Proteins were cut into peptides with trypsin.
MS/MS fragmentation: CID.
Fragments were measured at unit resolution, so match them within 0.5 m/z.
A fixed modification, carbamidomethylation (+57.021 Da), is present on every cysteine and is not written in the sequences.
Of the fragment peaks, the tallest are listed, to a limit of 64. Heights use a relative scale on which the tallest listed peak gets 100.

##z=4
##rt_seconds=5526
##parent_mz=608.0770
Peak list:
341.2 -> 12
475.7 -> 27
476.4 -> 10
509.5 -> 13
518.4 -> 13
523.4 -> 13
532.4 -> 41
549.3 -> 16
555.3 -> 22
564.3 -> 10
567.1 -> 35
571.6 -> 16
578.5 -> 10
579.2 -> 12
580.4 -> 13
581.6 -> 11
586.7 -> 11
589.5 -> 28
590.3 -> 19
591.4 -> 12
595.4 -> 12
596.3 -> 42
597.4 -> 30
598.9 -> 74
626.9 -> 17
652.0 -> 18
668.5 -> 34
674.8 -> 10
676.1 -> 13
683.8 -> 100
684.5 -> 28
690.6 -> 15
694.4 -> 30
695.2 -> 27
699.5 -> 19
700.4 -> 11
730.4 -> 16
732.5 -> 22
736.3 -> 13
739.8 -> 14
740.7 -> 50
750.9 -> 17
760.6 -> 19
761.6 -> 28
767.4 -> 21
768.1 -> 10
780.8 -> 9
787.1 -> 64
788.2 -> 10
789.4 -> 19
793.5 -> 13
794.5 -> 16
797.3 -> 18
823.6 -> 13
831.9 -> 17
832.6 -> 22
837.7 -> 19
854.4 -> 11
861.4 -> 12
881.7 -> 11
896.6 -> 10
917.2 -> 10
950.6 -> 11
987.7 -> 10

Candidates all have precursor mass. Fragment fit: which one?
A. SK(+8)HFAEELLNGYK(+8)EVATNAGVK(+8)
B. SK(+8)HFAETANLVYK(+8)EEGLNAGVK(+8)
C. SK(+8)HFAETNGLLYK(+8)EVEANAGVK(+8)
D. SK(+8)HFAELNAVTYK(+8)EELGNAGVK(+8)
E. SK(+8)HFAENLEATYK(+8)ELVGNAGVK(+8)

A - SK(+8)HFAEELLNGYK(+8)EVATNAGVK(+8). Counting the matched b and y ions gives 22 for A, 5 for B, 8 for C, 6 for D and 12 for E.

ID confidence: very strong, 99%
Matched peaks:
b9^2 532.4
b10^2 or y11-H2O^2 589.5
y12^2 626.9
y7 668.5
y13^2 or b18^3 683.8
b12^2 699.5
y14^2 740.7
y8 or b13^2 767.4
y15^2 797.3
b15^2 881.7
y9 896.6
b16^2 or y17-H2O^2 917.2
b8 950.6